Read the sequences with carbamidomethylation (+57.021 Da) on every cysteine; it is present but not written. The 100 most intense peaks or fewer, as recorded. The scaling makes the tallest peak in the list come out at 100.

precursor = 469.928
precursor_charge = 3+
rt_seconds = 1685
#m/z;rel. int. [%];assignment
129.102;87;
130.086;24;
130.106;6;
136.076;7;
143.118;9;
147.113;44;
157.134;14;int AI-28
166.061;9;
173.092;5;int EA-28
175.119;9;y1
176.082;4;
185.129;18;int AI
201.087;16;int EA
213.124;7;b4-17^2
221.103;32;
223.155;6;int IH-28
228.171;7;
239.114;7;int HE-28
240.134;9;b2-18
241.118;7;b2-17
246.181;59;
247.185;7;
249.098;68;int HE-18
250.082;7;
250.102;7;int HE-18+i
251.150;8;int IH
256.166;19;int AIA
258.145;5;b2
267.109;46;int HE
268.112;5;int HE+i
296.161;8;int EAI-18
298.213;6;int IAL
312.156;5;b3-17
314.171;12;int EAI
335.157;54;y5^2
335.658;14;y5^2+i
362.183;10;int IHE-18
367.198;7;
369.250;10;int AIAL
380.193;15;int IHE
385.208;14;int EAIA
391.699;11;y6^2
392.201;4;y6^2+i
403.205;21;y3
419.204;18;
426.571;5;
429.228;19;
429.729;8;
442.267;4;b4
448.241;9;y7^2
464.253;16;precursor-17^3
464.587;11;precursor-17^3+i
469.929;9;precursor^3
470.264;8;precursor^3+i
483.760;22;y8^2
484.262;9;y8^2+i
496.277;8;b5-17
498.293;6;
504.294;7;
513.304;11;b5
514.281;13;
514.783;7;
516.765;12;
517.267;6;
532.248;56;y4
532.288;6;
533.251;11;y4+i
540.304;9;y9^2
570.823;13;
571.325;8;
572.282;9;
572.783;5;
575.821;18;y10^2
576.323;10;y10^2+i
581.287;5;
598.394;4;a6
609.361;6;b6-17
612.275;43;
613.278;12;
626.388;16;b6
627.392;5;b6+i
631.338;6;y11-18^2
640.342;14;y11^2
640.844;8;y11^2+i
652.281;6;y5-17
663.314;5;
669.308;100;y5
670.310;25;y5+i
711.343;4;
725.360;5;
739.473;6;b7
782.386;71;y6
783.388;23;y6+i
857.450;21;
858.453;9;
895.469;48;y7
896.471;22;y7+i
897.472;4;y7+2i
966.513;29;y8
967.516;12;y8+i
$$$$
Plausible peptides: {"KEAIALIHENNR": 0.99}
Chemical formula: C60H102N20O19; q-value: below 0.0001; Protein: Fumarate reductase flavoprotein subunit (frdA, A0AA86AJI6); Protein positions: 179-190; Stretches of unproven order: none

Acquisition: Species in the dataset: Sulfurospirillum multivorans and Sulfurospirillum cavolei NBRC 109482. Recorded for this sample: material: cells; extract: crude extract, short SDS gel cleanup. Digestion protease: trypsin. These are HCD spectra acquired on Orbitrap Fusion.